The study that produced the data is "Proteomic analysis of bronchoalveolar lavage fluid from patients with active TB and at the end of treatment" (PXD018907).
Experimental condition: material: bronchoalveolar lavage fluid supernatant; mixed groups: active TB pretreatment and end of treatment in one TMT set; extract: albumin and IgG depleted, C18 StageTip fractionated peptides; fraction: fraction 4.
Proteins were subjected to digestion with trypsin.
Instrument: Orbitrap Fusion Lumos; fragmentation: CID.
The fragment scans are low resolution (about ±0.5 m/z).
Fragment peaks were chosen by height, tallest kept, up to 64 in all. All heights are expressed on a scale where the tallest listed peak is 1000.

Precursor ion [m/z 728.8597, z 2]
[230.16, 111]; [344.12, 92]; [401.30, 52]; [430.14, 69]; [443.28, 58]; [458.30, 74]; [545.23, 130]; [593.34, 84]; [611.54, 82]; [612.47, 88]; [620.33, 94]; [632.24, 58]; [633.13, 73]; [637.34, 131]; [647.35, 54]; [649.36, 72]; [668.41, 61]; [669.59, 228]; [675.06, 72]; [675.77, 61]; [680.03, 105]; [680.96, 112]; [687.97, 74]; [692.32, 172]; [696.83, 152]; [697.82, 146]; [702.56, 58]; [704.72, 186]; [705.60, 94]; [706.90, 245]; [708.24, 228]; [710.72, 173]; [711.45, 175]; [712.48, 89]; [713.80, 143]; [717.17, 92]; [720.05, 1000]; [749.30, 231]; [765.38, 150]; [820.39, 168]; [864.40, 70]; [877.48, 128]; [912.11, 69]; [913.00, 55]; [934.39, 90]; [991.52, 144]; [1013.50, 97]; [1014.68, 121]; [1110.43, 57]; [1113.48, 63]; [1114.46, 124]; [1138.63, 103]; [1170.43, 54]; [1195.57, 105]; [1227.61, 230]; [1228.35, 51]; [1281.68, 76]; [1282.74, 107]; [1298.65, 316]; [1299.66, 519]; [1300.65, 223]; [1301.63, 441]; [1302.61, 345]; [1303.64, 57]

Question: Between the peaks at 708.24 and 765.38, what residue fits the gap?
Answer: Subtraction gives 57.14, which matches the residue mass of glycine (G) (57.02).

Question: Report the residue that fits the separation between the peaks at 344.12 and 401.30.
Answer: It works out to 57.18, which fits glycine (G) (residue mass 57.02).

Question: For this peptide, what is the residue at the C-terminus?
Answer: That is arginine (R).

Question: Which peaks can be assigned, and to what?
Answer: {"637.34": "y(7)", "708.24": "y(8)", "765.38": "y(9)", "1113.48": "y(13)", "1170.43": "y(14)", "344.12": "b(2)", "401.30": "b(3)", "458.30": "b(4)", "545.23": "b(5)", "692.32": "b(6)", "749.30": "b(7)", "820.39": "b(8)", "877.48": "b(9)", "934.39": "b(10)", "991.52": "b(11)", "1138.63": "b(12)", "1195.57": "b(13)", "620.33": "y(7)-NH3", "430.14": "a(4)", "720.05": "p-H2O(2+)"}

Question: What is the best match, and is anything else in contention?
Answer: [TMT6plex]-GGGGSFGAGGGFGSR [0.99]